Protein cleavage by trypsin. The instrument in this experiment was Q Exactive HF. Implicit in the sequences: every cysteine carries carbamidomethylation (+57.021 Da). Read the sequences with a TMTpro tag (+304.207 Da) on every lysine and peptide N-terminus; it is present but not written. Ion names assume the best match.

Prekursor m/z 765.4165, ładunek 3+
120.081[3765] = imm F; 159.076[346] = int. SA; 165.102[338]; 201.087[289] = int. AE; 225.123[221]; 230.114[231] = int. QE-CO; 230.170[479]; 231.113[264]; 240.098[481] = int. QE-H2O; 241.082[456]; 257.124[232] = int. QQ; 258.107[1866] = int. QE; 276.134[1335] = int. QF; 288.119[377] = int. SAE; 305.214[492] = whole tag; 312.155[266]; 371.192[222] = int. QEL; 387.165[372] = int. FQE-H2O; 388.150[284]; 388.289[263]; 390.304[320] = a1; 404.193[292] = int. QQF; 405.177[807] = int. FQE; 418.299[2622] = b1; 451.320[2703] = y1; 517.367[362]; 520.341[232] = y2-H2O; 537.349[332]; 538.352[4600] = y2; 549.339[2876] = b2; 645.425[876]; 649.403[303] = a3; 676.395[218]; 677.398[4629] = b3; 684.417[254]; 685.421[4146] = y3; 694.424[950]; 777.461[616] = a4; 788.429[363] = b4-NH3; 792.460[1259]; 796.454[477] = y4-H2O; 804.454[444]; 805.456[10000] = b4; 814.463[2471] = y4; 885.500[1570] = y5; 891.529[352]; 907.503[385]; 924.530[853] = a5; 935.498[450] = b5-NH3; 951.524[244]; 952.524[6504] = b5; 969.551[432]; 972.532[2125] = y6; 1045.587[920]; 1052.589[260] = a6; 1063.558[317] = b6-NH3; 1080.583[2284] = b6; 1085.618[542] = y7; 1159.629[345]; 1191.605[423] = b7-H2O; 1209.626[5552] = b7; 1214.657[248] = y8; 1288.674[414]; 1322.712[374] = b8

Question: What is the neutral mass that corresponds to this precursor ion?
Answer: 2293.228 Da, calculated as (m/z − 1.00728) × 3.

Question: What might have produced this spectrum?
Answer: IMQQFQELSAEFSK (confidence 99%)

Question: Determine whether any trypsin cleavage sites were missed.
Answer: None were missed.